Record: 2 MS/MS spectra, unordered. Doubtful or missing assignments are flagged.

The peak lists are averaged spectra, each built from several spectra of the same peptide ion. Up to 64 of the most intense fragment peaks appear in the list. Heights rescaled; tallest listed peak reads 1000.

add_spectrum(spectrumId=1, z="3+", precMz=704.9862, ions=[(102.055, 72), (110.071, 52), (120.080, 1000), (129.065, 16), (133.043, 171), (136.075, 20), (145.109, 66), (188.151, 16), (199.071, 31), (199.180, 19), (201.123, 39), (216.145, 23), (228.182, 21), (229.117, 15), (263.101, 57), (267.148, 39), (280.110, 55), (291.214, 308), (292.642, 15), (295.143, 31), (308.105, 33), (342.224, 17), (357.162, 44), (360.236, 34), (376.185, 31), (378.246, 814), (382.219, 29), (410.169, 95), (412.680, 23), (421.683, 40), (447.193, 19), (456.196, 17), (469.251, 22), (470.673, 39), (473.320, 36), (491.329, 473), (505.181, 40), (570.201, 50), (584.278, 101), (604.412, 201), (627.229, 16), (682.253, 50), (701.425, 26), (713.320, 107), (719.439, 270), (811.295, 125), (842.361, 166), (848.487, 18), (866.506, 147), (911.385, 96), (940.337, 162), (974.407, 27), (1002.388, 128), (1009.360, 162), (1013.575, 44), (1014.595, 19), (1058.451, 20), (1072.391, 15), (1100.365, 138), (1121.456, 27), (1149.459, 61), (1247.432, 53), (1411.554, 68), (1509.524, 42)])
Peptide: (+144.10)-APS(+79.97)SDEEC(+57.02)FFDLLSK(+144.10)
Probability: 70%
Other contenders: (+144.10)-APSS(+79.97)DEEC(+57.02)FFDLLSK(+144.10), 30%
Protein match: G-protein-signaling modulator 1 (Gpsm1, Q6IR34)
Position in protein: 488-502
Matched peaks, taking the likeliest candidate: 291.214 [y1]; 378.246 [y2]; 491.329 [y3]; 604.412 [y4]; 719.439 [y5]; 866.506 [y6]; 1013.575 [y7]; 216.145 [b1]; 682.253 [b5]; 811.295 [b6]; 940.337 [b7]; 1100.365 [b8]; 1247.432 [b9]; 1509.524 [b11]; 360.236 [y2-H2O]; 473.320 [y3-H2O]; 701.425 [y5-H2O]; 382.219 [b3-H3PO4]; 469.251 [b4-H3PO4]; 584.278 [b5-H3PO4]; 713.320 [b6-H3PO4]; 842.361 [b7-H3PO4]; 1002.388 [b8-H3PO4]; 1149.459 [b9-H3PO4]; 1411.554 [b11-H3PO4]; 188.151 [a1]; 201.123 [internal-LS]; 229.117 [internal-DL]; 263.101 [internal-FD]; 267.148 [internal-FF-CO]; 280.110 [internal-C(+57.02)F-CO]; 295.143 [internal-FF]; 308.105 [internal-C(+57.02)F]; 376.185 [internal-FDL]; 410.169 [internal-FFD]; 570.201 [internal-C(+57.02)FFD]; 102.055 [Imm-E]; 120.080 [Imm-F]; 133.043 [Imm-C(cam)]; 145.109 [cleaved tag]; 1014.595 [y7 isotope]

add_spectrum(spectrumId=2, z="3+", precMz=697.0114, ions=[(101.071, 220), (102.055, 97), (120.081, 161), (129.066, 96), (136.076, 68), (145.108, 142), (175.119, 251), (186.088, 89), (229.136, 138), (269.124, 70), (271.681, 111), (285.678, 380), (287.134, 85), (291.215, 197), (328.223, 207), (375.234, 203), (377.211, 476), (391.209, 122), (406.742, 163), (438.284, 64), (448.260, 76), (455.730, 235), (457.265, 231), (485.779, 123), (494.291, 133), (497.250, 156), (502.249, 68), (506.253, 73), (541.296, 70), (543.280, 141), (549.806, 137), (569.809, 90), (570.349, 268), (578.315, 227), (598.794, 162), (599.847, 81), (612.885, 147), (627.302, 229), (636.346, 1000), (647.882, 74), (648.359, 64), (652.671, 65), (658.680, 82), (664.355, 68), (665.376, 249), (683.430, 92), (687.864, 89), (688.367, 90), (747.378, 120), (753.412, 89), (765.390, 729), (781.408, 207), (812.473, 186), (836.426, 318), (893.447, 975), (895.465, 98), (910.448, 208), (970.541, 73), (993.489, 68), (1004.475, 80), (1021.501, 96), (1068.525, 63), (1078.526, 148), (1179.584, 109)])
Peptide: (+144.10)-RSS(+79.97)LIETGQGAEGGFSLR
Probability: 75%
Other contenders: (+144.10)-RS(+79.97)SLIETGQGAEGGFSLR, 20%
Protein match: Regulator of G-protein signaling 3 (Rgs3, Q9DC04)
Position in protein: 684-701
Matched peaks, taking the likeliest candidate: 175.119 [y1]; 375.234 [y3]; 636.346 [y6]; 765.390 [y7]; 836.426 [y8]; 893.447 [y9]; 1021.501 [y10]; 1078.526 [y11]; 1179.584 [y12]; 781.408 [b5]; 391.209 [b5 2+]; 910.448 [b6]; 455.730 [b6 2+]; 506.253 [b7 2+]; 1068.525 [b8]; 598.794 [b9 2+]; 627.302 [b10 2+]; 747.378 [y7-H2O]; 1004.475 [y10-NH3]; 502.249 [y10-H2O 2+]; 457.265 [b3-H3PO4]; 229.136 [b3-H3PO4 2+]; 570.349 [b4-H3PO4]; 285.678 [b4-H3PO4 2+]; 683.430 [b5-H3PO4]; 812.473 [b6-H3PO4]; 406.742 [b6-H3PO4 2+]; 993.489 [b7-H2O]; 497.250 [b7-H2O 2+]; 970.541 [b8-H3PO4]; 485.779 [b8-H3PO4 2+]; 549.806 [b9-H3PO4 2+]; 578.315 [b10-H3PO4 2+]; 753.412 [a5]; 664.355 [prec-H3PO4 3+]; 129.066 [internal-GA]; 186.088 [internal-GQ]; 269.124 [internal-TGQ-H2O]; 287.134 [internal-TGQ]; 101.071 [Imm-Q]; 102.055 [Imm-E]; 120.081 [Imm-F]; 145.108 [cleaved tag]

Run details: Taxon: Mus musculus. Acquired with HCD fragmentation.